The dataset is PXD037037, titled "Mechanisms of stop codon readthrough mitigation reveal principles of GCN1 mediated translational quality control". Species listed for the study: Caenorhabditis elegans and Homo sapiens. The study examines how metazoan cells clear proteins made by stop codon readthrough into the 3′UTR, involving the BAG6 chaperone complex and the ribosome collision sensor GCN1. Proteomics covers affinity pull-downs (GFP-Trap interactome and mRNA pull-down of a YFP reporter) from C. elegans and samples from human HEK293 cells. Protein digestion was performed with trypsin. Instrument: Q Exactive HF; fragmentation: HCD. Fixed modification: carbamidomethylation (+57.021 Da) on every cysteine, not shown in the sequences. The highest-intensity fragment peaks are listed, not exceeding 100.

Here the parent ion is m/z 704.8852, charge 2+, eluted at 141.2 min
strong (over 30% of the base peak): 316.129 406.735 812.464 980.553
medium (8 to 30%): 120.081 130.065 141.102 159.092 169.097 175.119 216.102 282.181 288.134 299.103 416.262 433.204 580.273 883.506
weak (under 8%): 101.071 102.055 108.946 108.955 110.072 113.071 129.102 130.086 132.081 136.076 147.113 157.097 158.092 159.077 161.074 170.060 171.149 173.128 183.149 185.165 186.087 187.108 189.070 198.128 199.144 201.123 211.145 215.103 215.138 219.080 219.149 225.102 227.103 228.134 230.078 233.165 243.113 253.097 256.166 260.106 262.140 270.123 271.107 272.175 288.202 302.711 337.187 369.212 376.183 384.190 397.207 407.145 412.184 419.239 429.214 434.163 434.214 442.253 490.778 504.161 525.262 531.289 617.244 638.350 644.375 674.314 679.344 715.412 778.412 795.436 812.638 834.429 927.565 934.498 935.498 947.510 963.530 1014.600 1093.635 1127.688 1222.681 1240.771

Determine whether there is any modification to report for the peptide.
No modifications to list.

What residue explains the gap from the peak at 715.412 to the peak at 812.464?
The gap is 97.052, which matches proline (P), residue mass 97.053.

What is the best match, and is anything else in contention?
WEIPAPALDQIR
Reliability: 99%

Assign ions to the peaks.
980.553 [y9], 316.129 [b2], 406.735 [y7²⁺], 812.464 [y7], 288.134 [a2], 169.097 [internal PA], 141.102 [internal PA-CO], 159.092 [W immonium], 416.262 [y3], 282.181 [internal IPA], 175.119 [y1], 883.506 [y8], 1093.635 [y10], 644.375 [y5], 211.145 [internal IP], 715.412 [y6], 183.149 [internal IP-CO], 429.214 [b3], 490.778 [y9²⁺], 963.530 [y9-NH3], 397.207 [internal PALD], 531.289 [y4], 337.187 [internal PAPA], 1222.681 [y11], 158.092 [y1-NH3], 442.253 [y8²⁺], 795.436 [y7-NH3], 102.055 [E immonium], 101.071 [Q immonium], 288.202 [y2], 638.350 [internal PALDQI]

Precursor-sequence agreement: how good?
Expected m/z 704.8828; deviation +3.4 ppm.

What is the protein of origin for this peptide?
carnitine O-palmitoyltransferase (cpt-1, Q9U2F2, Caenorhabditis elegans), residues 520 to 531.

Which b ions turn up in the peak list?
b2 and b3.

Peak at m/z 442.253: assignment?
At m/z 442.253: y8²⁺, corresponding to the last 8 residues (APALDQIR), charge 2+.